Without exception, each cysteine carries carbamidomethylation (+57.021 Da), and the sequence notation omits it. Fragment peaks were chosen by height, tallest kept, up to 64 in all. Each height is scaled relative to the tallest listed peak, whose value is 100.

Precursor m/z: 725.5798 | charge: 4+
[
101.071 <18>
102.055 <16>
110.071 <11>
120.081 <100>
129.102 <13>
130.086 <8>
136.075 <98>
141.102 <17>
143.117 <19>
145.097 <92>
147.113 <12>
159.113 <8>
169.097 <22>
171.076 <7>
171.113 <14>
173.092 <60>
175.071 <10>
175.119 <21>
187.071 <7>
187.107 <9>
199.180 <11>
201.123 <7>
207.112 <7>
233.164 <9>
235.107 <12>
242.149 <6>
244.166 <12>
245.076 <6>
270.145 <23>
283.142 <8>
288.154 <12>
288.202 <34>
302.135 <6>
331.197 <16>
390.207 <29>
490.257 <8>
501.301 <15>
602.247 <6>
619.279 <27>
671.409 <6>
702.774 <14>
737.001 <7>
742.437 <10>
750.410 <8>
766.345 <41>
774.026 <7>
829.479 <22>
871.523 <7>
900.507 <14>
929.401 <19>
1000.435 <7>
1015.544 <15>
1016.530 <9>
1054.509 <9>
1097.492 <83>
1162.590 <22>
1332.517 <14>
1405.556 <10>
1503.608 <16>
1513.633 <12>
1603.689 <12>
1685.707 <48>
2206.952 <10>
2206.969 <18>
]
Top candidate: TAEDYLGESVTEAVVTVPAYFNDSQR + a calcium ion in place of two protons (+37.947 Da) (site open)
Estimated probability: 40%
Peak assignments: 120.08: imm F; 136.08: imm Y; 145.10: a2+; 1097.49: y9+; 173.09: b2+; 1685.71: b16-H2O+; 766.35: y6+; 390.21: y3+; 619.28: y5+; 270.15: internal SVT-H2O; 169.10: internal PA; 175.12: y1+; 143.12: internal LG-CO; 929.40: y7+; 2206.97: y20+; 101.07: imm Q; 141.10: internal PA-CO; 102.06: imm E; 1503.61: b14+; 171.11: internal LG; 235.11: internal AY; 288.15: internal SVT; 187.11: internal SV; 159.11: internal SV-CO; 187.07: internal GE; 207.11: internal AY-CO; 1000.44: y8+; 201.12: internal VT; 302.14: b3+; 245.08: internal ED; 602.25: y5-NH3+

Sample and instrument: The sample was digested using trypsin. Instrument: Q Exactive. Fragments with a clear isotope pattern were recalculated as singly charged ions.